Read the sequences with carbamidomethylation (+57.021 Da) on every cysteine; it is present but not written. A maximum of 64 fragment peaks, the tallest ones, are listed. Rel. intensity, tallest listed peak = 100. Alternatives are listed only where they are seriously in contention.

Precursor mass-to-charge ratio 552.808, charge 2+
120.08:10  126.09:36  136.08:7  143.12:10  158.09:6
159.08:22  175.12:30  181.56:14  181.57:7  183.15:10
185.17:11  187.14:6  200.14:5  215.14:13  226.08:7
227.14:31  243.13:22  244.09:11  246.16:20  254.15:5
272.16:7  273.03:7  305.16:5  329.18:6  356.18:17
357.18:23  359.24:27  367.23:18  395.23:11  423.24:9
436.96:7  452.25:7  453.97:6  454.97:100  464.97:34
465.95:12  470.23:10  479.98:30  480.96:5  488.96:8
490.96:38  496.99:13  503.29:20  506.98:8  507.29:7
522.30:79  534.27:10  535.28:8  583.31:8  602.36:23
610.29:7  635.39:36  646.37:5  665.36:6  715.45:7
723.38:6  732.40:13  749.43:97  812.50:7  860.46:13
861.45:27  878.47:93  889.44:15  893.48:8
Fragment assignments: y1 at 175.12, y2 at 246.16, y3 at 359.24, y4 at 522.30, y5 at 635.39, y6 at 749.43, y7 at 878.47, b2 at 227.14, b3 at 356.18, b4 at 470.23, b5 at 583.31, y1-NH3 at 158.09, y6-NH3 at 732.40, y7-H2O at 860.46, y7-NH3 at 861.45, IE-CO internal at 215.14, EN-H2O internal at 226.08, IE internal at 243.13, EN internal at 244.09, IEN internal at 357.18, imm(Y) at 136.08
Interpretation: [Acetyl]-AIENIYIAR, confident
Calculated monoisotopic mass: 1103.5975 Da; Bond coverage: 7 of 8; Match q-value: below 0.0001; Organism: Saccharomyces cerevisiae

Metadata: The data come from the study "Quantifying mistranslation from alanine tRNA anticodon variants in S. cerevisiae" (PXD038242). The analysed material came from Saccharomyces cerevisiae. Recorded for this sample: material: cells; medium: medium lacking leucine and uracil. Peptides were produced with trypsin as the protease. Measured on Orbitrap Eclipse (HCD).